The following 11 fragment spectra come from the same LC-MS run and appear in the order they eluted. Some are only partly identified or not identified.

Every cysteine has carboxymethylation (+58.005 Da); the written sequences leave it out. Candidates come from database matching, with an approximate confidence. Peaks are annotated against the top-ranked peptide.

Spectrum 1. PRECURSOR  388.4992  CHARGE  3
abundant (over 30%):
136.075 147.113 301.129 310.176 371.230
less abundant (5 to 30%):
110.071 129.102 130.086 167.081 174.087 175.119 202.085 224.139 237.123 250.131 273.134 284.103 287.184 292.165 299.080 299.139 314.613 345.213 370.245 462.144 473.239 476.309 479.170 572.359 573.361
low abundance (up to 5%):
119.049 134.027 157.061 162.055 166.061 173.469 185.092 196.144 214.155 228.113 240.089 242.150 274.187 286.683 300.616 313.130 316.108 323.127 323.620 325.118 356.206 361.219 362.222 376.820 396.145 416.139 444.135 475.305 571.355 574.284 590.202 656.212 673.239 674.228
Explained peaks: y1+ +K 147.113, y2+ +Y 310.176, y3+ +Y 473.239, y3++ 237.123, y4+ +T 574.284, b2+ +YH 301.129, b3+ +C 462.144, b4+ +Q 590.202, y1-H2O+ 129.102, y1-NH3+ 130.086, y2-H2O+ 292.165, b3-H2O+ 444.135, b5-H2O+ 673.239, b5-NH3+ 674.228, a2+ 273.134, int(HC) 299.080, immonium H 110.071, immonium Y 136.075
Putative peptide: YHCQTYYK (99%)

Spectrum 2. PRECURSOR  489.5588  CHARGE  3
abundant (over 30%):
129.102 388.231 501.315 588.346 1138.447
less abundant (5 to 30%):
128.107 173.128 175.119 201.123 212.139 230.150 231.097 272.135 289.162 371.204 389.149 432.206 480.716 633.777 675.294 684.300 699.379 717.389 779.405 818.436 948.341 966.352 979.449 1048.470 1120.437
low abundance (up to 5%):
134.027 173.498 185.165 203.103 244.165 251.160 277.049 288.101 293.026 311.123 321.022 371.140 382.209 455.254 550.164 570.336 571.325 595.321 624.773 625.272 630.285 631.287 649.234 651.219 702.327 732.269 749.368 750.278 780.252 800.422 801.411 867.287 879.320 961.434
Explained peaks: y1+ +R 175.119, y4+ +GVG 388.231, y5+ +L 501.315, y5++ 251.160, b9+ 966.352, y4-NH3+ 371.204, b9-H2O+ 948.341
Putative peptide: MSCTEIAGDLGVGR (55%)

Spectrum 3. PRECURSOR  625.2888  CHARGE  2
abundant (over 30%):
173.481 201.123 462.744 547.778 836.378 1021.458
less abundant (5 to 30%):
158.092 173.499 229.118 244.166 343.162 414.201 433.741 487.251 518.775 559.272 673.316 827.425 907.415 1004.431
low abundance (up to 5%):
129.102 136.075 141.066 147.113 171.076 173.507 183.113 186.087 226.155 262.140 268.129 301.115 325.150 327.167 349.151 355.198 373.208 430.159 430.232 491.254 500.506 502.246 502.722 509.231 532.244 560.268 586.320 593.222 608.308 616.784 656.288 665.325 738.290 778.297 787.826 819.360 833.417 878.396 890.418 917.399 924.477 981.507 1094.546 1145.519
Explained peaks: y1+ +K 147.113, y2+ +P 244.166, y3+ +E 373.208, y4+ +E 502.246, y5+ +G 559.272, y6+ +N 673.316, y7+ +Y 836.378, y8+ +A 907.415, y9+ +N 1021.458, b2+ +DI 229.118, b3+ +N 343.162, b4+ +A 414.201, y1-H2O+ 129.102, y2-H2O+ 226.155, y3-H2O+ 355.198, y6-NH3+ 656.288, y9-NH3+ 1004.431, y9-NH3++ 502.722, b3-H2O+ 325.150, a2+ 201.123, int(NA-CO) 158.092, int(NA) 186.087, int(NGE) 301.115, int(NAY) 349.151, int(NGEE) 430.159, immonium Y 136.075
Putative peptide: DINAYNGEEPK (99%)

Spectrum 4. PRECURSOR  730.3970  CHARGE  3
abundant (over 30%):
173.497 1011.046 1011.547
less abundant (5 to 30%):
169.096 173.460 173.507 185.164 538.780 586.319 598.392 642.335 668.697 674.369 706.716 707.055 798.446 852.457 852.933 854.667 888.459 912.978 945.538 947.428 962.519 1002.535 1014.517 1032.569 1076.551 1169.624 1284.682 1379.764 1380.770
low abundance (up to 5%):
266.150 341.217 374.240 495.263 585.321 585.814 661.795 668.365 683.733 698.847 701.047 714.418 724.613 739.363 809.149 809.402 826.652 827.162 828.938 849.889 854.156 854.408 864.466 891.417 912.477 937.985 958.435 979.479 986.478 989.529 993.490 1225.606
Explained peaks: y6+ 598.392, y9+ +PSY 945.538, y10+ +S 1032.569, y11+ +H 1169.624, y11++ 585.321, y13+ +PI 1379.764, y15++ +YN 828.938, y16++ +A 864.466, y18++ +PV 962.519, y19++ +P 1011.046, y19+++ 674.369, y20+++ +P 706.716, b2+ +AP 169.096, b3+ +P 266.150, b10-H2O+ 1002.535, y20+++ 13C 707.055, y19++ 13C 1011.547, y13+ 13C 1380.770
Putative peptide: APPPVAYNPIHSPSYPLAAVK (90%)

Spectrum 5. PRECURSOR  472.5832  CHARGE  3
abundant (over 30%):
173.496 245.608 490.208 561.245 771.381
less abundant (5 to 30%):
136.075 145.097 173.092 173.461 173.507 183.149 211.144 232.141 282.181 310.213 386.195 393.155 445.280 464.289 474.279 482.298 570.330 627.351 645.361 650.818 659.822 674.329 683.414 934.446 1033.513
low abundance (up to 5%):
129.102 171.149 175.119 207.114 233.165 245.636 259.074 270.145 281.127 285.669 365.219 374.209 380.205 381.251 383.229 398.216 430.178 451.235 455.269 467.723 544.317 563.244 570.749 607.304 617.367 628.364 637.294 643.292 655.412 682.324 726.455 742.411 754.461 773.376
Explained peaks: y1+ +R 175.119, y2+ +G 232.141, y3+ +C 393.155, y4+ +P 490.208, y4++ 245.608, y5+ +A 561.245, y5++ 281.127, y6+ +L 674.329, y7+ +P 771.381, y7++ 386.195, y8+ +Y 934.446, y8++ 467.723, y9+ +V 1033.513, b2+ +TA 173.092, b3+ +P 270.145, b4+ +L 383.229, b5+ +V 482.298, b6+ +Y 645.361, b7+ +P 742.411, b4-H2O+ 365.219, b5-H2O+ 464.289, b6-H2O+ 627.351, a2+ 145.097, a6+ 617.367, int(PL-CO) 183.149, int(PL) 211.144, int(PC) 259.074, int(APL) 282.181, int(PLV) 310.213, int(YPL) 374.209, int(APLV) 381.251, int(PLVYP) 570.330, int(PLVYPL) 683.414, immonium Y 136.075
Putative peptide: TAPLVYPLAPCGR (99%)

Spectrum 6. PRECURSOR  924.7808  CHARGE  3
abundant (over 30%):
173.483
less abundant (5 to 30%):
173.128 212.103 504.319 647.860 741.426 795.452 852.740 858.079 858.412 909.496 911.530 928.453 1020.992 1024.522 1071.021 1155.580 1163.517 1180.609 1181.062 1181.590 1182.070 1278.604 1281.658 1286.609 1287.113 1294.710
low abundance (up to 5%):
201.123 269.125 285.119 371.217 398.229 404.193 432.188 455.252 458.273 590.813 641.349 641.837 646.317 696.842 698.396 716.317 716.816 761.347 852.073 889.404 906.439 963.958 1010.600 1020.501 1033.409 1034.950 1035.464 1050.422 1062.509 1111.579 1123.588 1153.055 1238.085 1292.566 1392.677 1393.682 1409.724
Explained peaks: y4+ 504.319, y6+ +GH 698.396, y7+ +P 795.452, y7++ 398.229, y8+ +N 909.496, y8++ 455.252, y9+ +D 1024.522, y10+ +V 1123.588, y11+ +G 1180.609, y11++ 590.813, y12+ +T 1281.658, y13+ +Q 1409.724, y16++ +QCI 906.439, y17++ +D 963.958, y18++ +L 1020.501, y19++ +T 1071.021, y21++ +GY 1181.062, y22++ +N 1238.085, y23++ +P 1286.609, y23+++ 858.079, b2+ +VT 201.123, y13-NH3+ 1392.677, y13-NH3++ 696.842, y19-NH3++ 1062.509, b7-NH3+ 716.317, a2+ 173.128, int(PNG) 269.125, int(PNGY) 432.188, int(PNGYTL) 646.317, y23+++ 13C 858.412, y23++ 13C 1287.113, y13-NH3+ 13C 1393.682
Putative peptide: VTPNGYTLDQCIQTGVDNPGHPFIK (99%)

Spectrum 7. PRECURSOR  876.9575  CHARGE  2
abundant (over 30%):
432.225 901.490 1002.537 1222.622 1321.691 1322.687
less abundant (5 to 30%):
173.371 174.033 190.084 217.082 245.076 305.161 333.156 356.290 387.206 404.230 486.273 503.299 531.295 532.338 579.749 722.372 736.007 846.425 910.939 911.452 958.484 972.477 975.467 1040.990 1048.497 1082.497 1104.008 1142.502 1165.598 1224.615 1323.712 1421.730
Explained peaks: y8+ 901.490, y9+ +T 1002.537, y10+ +Y 1165.598, y11+ +G 1222.622, y12+ +V 1321.691, b4+ 333.156, b5+ +V 432.225, b6+ +V 531.295, y2-NH3+ 305.161, a5+ 404.230, a6+ 503.299, y12+ 13C 1322.687
Putative peptide: AGGFVVGYTPTGNPIFR (90%)

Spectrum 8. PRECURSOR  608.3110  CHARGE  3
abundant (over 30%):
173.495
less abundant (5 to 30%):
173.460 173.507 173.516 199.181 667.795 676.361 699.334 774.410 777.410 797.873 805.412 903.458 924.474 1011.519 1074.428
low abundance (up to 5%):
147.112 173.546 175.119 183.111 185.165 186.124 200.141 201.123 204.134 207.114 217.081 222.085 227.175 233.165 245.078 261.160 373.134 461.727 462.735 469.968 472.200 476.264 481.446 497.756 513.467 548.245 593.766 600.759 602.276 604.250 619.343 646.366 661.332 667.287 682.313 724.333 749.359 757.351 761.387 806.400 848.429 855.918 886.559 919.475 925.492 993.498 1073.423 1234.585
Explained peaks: y1+ +K 147.112, y2+ +G 204.134, y6+ 619.343, y7+ +G 676.361, y8+ +T 777.410, y9+ +F 924.474, y9++ 462.735, y10+ +S 1011.519, b2+ +DE 245.078, b3+ +Q 373.134, b4+ +V 472.200, b6+ +NL 699.334, y2-H2O+ 186.124, y10-H2O+ 993.498, b6-NH3+ 682.313, a2+ 217.081
Putative peptide: DEQVNLLSFTGSTQVGK (99%)

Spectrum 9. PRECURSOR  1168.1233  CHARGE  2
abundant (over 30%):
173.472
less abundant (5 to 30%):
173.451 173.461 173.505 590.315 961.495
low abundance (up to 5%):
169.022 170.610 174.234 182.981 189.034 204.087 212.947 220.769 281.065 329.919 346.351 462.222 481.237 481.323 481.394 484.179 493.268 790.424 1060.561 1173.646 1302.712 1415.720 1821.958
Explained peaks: y5+ 493.268, y6+ +P 590.315, y8+ +SL 790.424, y10+ +GN 961.495, y11+ +V 1060.561, y12+ +L 1173.646, y13+ +E 1302.712, y17+ 1821.958
Putative peptide: ILTSVDQYLELVGNSLPGTTSK (90%)

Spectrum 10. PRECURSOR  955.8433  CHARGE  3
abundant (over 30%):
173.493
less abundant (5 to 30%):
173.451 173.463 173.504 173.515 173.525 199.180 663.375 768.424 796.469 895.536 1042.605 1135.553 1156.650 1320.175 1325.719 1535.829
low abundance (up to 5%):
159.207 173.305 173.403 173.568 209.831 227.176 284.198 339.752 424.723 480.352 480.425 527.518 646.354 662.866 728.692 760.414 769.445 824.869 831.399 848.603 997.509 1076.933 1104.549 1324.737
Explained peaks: y8+ 796.469, y9+ +V 895.536, y10+ +F 1042.605, y11+ +N 1156.650, y13+ +PA 1324.737, y13++ 662.866, y15+ +PN 1535.829, y15++ 768.424, y19++ 997.509, y26++ 1320.175, b2+ +II 227.176, b3+ +G 284.198, b7+ 646.354, a2+ 199.180
Putative peptide: IIGFGSALLEDVDPNPANFVGAGIIHTK (90%)

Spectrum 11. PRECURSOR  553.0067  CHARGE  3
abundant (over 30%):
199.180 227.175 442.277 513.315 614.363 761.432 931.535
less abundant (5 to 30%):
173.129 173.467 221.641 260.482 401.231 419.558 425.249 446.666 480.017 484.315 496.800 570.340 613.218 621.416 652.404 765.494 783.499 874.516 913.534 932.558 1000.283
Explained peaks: y4+ 442.277, y4++ 221.641, y5+ +A 513.315, y6+ +T 614.363, y7+ +F 761.432, y8+ +L 874.516, y9+ +G 931.535, b2+ +LL 227.175, b8+ 783.499, y4-NH3+ 425.249, y9-H2O+ 913.534, b8-H2O+ 765.494, a2+ 199.180
Putative peptide: LLLSTVVGLFTAPGLR (90%)

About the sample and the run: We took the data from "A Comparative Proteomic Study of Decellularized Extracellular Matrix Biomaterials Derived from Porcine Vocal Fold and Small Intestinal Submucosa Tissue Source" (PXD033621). Material from Sus scrofa was analysed. Sample conditions: material: vocal fold; treatment: native (not decellularized). The peptides result from digestion with trypsin. Recorded on Orbitrap Fusion.